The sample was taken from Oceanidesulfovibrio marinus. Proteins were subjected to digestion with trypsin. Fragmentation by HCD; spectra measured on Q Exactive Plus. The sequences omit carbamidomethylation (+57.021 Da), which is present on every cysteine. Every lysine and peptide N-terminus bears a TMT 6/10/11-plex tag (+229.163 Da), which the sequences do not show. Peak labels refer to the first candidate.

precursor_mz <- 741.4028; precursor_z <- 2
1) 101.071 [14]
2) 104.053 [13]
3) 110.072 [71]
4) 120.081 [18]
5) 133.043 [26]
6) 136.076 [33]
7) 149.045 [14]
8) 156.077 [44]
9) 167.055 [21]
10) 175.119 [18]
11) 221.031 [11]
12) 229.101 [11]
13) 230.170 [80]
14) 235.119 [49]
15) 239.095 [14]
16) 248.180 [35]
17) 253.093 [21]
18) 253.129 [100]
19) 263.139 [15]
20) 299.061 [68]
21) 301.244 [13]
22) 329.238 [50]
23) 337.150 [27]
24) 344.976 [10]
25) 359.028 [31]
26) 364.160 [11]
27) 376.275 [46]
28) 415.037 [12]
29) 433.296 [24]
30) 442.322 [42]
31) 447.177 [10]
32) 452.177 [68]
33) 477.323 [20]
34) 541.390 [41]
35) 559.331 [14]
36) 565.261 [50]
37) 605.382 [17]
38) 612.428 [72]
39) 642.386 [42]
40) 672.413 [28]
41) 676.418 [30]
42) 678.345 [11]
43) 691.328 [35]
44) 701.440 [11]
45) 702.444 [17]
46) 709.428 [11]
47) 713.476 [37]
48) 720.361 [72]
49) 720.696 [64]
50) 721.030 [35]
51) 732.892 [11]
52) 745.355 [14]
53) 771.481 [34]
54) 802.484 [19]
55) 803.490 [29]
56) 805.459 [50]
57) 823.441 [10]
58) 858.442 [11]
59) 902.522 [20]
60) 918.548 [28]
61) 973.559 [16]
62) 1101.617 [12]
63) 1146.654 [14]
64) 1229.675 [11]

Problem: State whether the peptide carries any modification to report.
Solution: No reportable modification.

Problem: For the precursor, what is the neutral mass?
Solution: 1480.791 Da, the result of (m/z minus 1.00728) times 2.

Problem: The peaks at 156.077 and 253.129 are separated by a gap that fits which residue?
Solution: A gap of 97.052 fits proline (P), residue mass 97.053.

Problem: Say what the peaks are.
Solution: 156.077 y1, 253.129 y2, 559.331 b3, 672.413 b4, 771.481 b5, 902.522 b6, 973.559 b7, 1101.617 b8, 1229.675 b9, 235.119 y2-H2O, 364.160 y3-NH3, 732.892 parent-NH3 2+, 101.071 imm. Q, 104.053 imm. M, 110.072 imm. H, 230.170 cleaved tag

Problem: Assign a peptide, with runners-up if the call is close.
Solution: SELIVMAQQPH [0.99]

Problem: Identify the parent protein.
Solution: Polysaccharide biosynthesis protein (DQK91_12435, A0A6M4XJ81), residues 49 to 59.

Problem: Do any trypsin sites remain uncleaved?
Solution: No, none.